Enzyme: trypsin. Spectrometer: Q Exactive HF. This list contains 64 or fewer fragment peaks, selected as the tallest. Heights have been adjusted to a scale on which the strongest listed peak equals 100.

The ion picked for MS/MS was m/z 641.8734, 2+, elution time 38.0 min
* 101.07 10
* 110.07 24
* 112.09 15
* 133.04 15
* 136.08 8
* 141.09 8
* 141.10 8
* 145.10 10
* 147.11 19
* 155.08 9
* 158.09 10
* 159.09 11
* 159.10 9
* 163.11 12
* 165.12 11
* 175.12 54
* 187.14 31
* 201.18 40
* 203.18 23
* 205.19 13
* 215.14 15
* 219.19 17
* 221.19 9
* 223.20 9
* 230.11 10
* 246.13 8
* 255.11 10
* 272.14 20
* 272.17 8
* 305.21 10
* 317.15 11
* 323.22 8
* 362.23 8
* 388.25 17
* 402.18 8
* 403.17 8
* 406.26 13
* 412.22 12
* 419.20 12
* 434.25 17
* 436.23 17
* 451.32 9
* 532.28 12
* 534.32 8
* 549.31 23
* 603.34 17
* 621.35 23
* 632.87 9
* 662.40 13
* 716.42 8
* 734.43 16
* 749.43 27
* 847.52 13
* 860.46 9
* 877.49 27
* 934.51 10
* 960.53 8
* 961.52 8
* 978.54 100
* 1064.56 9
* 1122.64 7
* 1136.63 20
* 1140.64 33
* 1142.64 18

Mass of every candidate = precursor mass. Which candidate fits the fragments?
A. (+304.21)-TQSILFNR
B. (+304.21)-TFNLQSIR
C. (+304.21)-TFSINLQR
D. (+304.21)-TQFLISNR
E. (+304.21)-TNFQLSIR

Answer: A, (+304.21)-TQSILFNR. Count of matched b and y ions: 11 for A, 3 for B, 3 for C, 5 for D and 3 for E.

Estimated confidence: very high, 99%
Ion assignments: y1 = 175.12, y3 = 436.23, y4 = 549.31, y5 = 662.40, y6 = 749.43, y7 = 877.49, b1 = 406.26, b2 = 534.32, b3 = 621.35, b4 = 734.43, b5 = 847.52, y1-NH3 = 158.09, y2-NH3 = 272.14, y3-NH3 = 419.20, y4-NH3 = 532.28, y7-NH3 = 860.46, b3-H2O = 603.34, b4-H2O = 716.42, parent-H2O²⁺ = 632.87, imm. Q = 101.07, imm. R-NH3 = 112.09, intact tag = 305.21